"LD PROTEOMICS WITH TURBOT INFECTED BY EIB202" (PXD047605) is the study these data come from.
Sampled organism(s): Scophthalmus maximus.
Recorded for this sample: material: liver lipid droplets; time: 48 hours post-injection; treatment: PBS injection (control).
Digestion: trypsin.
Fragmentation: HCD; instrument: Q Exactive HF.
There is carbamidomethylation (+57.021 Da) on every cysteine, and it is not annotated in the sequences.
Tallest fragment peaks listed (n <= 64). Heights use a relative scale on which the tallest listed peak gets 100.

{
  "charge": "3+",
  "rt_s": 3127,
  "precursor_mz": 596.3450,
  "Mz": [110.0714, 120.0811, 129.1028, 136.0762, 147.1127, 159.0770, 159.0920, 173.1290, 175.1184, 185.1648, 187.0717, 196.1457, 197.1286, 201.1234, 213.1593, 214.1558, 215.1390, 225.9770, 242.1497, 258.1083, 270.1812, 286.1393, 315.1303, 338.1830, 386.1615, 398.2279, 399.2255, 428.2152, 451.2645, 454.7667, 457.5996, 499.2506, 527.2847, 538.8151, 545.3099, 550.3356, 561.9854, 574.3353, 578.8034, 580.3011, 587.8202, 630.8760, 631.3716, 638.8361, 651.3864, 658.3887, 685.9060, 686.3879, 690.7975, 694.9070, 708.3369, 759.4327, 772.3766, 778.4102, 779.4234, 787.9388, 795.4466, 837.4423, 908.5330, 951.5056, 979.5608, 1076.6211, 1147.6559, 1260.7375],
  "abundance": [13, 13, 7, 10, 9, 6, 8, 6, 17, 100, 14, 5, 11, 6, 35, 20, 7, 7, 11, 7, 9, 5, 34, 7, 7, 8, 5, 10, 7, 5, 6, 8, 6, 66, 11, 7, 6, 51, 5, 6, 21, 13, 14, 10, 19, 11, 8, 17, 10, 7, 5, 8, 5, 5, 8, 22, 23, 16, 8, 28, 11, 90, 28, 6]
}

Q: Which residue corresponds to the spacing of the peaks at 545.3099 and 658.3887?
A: gap=113.0788; residue=leucine or isoleucine (L/I); residue mass=113.0841

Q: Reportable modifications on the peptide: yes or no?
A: No, there is none to report.

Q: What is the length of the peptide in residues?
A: 16 residues long.

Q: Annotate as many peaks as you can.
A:
- imm(H), 110.0714
- internal GE-CO, 159.0770
- y1, 175.1184
- a2, 185.1648
- internal GE, 187.0717
- b2, 213.1593
- internal EQ, 258.1083
- b3, 270.1812
- internal VGE, 286.1393
- internal GEQ, 315.1303
- y6++, 398.2279
- b4, 399.2255
- internal GEQI, 428.2152
- y7++, 454.7667
- b5, 527.2847
- y9++, 538.8151
- y4, 545.3099
- y10++, 574.3353
- y11++, 630.8760
- y5, 658.3887
- b13++, 685.9060
- y12-NH3++, 686.3879
- y12++, 694.9070
- y13++, 759.4327
- y6-NH3, 778.4102
- y14-NH3++, 779.4234
- y14++, 787.9388
- y6, 795.4466
- y7, 908.5330
- y8, 979.5608
- y9, 1076.6211
- y10, 1147.6559
- y11, 1260.7375

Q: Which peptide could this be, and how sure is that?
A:
1) LVGEQIAPALHLQLER, firm, 99%
Apparently also in the isolation window: QINWTVLYR, 2+, precursor 596.83. Ions: b2 242.1497, y2 338.1830, y3 451.2645, y4 550.3356, y5 651.3864, y7 951.5056